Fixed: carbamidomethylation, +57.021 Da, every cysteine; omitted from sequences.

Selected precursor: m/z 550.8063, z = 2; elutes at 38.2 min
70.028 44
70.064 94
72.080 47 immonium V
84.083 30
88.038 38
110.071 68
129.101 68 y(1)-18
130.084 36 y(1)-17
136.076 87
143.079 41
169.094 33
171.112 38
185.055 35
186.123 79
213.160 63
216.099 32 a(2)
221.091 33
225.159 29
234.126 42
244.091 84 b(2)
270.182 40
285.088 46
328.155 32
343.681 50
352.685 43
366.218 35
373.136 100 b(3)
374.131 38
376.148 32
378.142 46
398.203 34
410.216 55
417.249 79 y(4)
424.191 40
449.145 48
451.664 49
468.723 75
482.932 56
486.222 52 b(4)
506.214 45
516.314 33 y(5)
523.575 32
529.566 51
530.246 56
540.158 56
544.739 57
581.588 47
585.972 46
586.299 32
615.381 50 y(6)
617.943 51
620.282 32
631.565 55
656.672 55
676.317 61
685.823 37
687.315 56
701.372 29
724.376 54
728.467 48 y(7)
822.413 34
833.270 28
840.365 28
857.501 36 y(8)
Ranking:
1. NEEIVVGVNK | 99%
Mods: none
Molecular formula: C47H81N13O17
Monoisotopic mass: 1099.5873 Da
From protein: Methylmalonyl-CoA mutase (sbm, I3R2X8)
Position in protein: 467-476
Protein's organism: Haloferax mediterranei
Observed mass: 1099.598 Da
Order taken from the database: N1-E2, G7-K10

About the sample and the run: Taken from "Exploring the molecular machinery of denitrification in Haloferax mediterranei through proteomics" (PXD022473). This one is from Haloferax mediterranei ATCC 33500. Protease: trypsin. Dissociation method: CID.